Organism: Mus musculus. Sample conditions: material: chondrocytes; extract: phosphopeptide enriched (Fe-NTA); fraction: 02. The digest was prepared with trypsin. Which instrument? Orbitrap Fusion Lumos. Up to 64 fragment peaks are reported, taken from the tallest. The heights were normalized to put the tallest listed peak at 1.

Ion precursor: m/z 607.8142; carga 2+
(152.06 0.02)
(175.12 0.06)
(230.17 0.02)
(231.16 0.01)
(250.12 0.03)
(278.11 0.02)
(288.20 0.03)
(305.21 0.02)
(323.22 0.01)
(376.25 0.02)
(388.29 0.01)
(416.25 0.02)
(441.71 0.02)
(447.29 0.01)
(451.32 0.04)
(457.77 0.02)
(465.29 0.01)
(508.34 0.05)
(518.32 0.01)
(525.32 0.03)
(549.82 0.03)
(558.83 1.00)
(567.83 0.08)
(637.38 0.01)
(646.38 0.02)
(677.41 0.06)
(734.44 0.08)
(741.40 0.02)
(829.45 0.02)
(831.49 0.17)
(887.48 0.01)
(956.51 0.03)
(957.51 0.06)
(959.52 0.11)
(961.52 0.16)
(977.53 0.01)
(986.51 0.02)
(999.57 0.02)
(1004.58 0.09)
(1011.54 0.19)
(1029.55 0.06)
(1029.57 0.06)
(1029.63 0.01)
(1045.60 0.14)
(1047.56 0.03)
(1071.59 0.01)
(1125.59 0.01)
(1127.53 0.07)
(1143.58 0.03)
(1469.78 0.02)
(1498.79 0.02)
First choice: [TMTpro]-AAAGAGGS[Phospho]LR
Confidence in the match: high, 99%
Modifications: a TMTpro tag on the N-terminus and phosphorylation on S8 | Formula: C41[13C]7H85N14[15N]2O18P | Calculated mass: 1213.6141 Da | Precursor mass error: -0.2 ppm | Intensity explained: 39% | Bond coverage: 6 of 9 | Protein match: Leucine zipper putative tumor suppressor 2 (Lzts2, Q91YU6) | Residues: 565-574 | Order not shown by the fragments: G4-A5, G6-S8
Assigned peaks: y1 175.12; y2 288.20; tag ion 305.21; b1 376.25; b2 447.29; b3 518.32; prec-H3PO4^2 558.83; b5 646.38; y9-H3PO4 741.40; b8-H3PO4 829.45